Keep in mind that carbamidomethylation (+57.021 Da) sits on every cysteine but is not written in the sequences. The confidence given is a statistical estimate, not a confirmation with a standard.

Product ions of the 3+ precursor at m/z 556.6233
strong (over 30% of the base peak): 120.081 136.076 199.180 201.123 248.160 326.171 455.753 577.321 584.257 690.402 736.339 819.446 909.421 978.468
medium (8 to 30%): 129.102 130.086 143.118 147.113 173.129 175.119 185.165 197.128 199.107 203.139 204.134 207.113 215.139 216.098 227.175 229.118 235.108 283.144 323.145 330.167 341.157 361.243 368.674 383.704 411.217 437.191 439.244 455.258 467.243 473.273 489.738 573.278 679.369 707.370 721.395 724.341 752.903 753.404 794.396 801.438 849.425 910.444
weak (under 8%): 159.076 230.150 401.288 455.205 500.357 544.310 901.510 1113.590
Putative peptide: YFRPGDIELSEITK, high, 90%
PTMs: none | Molecular formula: C76H118N18O24 | Matched intensity: 56% | Cleavages seen: 10 of 13 | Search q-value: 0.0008 | Neutral mass: 1666.848 Da
Peak identities: 120.081 -> imm. F | 129.102 -> y1-H2O | 130.086 -> y1-NH3 | 136.076 -> imm. Y | 147.113 -> y1 | 173.129 -> internal-LS-CO | 197.128 -> internal-IT-H2O | 201.123 -> internal-LS | 215.139 -> internal-IT | 229.118 -> internal-DI | 230.150 -> y2-H2O | 248.160 -> y2 | 283.144 -> a2 | 330.167 -> internal-ELS | 361.243 -> y3 | 368.674 -> b6^2+ | 439.244 -> a3 | 467.243 -> b3 | 489.738 -> b8^2+ | 577.321 -> y5 | 679.369 -> y12^2+ | 690.402 -> y6 | 736.339 -> b6 | 752.903 -> y13^2+ | 753.404 -> y13^2+ iso1 | 801.438 -> y7-H2O | 819.446 -> y7 | 849.425 -> b7 | 978.468 -> b8

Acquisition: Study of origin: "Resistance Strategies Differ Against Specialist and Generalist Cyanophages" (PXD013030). Sample conditions: organism: Synechococcus; treatment: cyanophage infection. Proteolysis: trypsin. Instrument: Q Exactive; fragmentation: HCD.